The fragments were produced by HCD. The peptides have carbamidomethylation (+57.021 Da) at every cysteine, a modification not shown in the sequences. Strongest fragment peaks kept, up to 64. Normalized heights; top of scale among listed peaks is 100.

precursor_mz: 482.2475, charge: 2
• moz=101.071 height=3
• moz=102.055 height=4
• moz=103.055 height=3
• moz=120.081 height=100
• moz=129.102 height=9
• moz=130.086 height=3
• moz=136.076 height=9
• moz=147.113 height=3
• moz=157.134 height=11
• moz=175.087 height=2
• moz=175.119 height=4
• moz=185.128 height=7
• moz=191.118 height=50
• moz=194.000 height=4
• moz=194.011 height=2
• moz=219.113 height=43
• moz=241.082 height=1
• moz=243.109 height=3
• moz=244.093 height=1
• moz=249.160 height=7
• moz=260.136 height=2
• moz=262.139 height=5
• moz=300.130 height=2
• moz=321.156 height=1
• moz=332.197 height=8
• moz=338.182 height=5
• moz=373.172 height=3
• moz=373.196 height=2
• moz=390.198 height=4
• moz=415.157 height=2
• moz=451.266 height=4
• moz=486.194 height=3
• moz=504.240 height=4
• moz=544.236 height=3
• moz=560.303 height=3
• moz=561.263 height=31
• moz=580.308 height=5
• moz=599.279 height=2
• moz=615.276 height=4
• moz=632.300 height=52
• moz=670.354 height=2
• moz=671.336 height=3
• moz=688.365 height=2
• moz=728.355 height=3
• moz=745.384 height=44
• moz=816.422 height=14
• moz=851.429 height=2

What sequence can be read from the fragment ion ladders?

Given a precursor m/z of 482.2475 and a charge of 2+, the neutral mass equals 962.480 Da.

y ladder (C-terminus first), start = water + proton (19.018):
y1 147.113: +128.095 = K
y2 262.139: +115.026 = D
y3 390.198: +128.059 = Q
y4 504.240: +114.042 = N
y5 561.263: +57.023 = G
y6 632.300: +71.037 = A
y7 745.384: +113.084 = L/I
y8 816.422: +71.038 = A
Subtract the last y ion from the whole peptide (MH+): 147.07 = F

b ladder as read from the N-terminus, with a proton (1.007) as the base:
b2 219.113: +218.106 = a gap (could be A + F, in either order)
b3 332.197: +113.084 = L/I

The matching sequence is FALAGNQDK, which has a calculated mass of 962.482 Da. The masses do not tell L from I, so that choice is not read from the ladders.

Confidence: near certain, 99%
Peak assignments:
immonium Q	101.071
immonium F	120.081
y1-H2O	129.102
y1-NH3	130.086
y1	147.113
int. AL-CO	157.134
int. AL	185.128
a2	191.118
b2	219.113
int. NQ	243.109
int. QD	244.093
y2	262.139
int. GNQ	300.130
b3	332.197
y3-NH3	373.172
y7(2+)	373.196
y3	390.198
int. GNQD	415.157
y4	504.240
y5-NH3	544.236
y5	561.263
y6-NH3	615.276
y6	632.300
y7-NH3	728.355
y7	745.384
y8	816.422